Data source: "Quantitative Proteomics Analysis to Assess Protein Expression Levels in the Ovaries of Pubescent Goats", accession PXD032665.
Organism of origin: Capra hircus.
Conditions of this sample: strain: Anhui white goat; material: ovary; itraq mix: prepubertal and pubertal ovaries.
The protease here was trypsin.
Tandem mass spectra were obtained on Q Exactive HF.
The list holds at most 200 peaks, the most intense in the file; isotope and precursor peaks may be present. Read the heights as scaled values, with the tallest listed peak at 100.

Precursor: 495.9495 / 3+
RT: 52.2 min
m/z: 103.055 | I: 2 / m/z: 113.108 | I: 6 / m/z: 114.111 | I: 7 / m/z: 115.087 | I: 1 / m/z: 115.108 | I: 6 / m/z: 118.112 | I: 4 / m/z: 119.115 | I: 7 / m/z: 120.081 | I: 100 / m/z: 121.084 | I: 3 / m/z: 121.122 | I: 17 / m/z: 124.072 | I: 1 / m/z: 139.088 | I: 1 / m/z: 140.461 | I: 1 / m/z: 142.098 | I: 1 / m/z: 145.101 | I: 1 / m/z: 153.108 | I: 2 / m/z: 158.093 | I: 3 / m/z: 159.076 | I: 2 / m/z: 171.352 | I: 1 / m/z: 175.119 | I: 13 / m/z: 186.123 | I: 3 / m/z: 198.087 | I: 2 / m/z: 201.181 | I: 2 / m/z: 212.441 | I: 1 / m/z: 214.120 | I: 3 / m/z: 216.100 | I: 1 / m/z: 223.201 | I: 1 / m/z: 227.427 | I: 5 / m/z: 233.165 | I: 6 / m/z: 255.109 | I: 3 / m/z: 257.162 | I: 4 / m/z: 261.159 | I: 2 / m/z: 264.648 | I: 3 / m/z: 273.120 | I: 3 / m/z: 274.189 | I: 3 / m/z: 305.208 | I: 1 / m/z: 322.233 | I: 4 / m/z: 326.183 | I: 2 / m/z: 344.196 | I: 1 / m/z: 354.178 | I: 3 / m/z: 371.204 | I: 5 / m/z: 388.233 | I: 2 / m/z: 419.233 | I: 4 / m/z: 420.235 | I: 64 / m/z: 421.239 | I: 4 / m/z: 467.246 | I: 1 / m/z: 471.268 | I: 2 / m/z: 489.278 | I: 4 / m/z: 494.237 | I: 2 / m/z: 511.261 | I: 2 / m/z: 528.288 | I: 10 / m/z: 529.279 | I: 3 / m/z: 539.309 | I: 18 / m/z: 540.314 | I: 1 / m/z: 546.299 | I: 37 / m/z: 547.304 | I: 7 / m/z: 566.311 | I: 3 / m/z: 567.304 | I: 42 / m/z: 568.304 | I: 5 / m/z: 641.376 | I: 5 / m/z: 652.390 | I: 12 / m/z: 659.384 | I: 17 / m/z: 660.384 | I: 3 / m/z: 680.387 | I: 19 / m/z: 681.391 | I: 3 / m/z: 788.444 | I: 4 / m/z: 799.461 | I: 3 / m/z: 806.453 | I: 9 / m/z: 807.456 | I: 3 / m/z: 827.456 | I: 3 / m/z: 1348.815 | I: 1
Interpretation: [iTRAQ8plex]-DFLFLGTNVR [0.99]
Formula: C62[13C]7H108N17[15N]O18 | Intensity explained: 72% | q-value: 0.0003 | Observed mass: 1484.827 Da | Order not shown by the fragments: none
Matched peaks: reporter ion 113.108, reporter ion 114.111, reporter ion 115.108, reporter ion 118.112, reporter ion 119.115, reporter ion 121.122, y1-NH3 158.093, internal GT 159.076, y1 175.119, internal NV-CO 186.123, internal TN-H2O 198.087, internal NV 214.120, internal TN 216.100, internal FL-CO 233.165, internal GTN-H2O 255.109, y2-NH3 257.162, internal FL 261.159, y5-H2O 2+ 264.648, internal GTN 273.120, y2 274.189, y3-NH3 371.204, y3 388.233, b1 420.235, b1 isotope 421.239, y4-H2O 471.268, y4 489.278, y5-H2O 528.288, y5-NH3 529.279, a2 539.309, a2 isotope 540.314, y5 546.299, y5 isotope 547.304, b2 567.304, b2 isotope 568.304, y6-H2O 641.376, a3 652.390, y6 659.384, y6 isotope 660.384, b3 680.387, b3 isotope 681.391, y7-H2O 788.444, a4 799.461, y7 806.453, y7 isotope 807.456, b4 827.456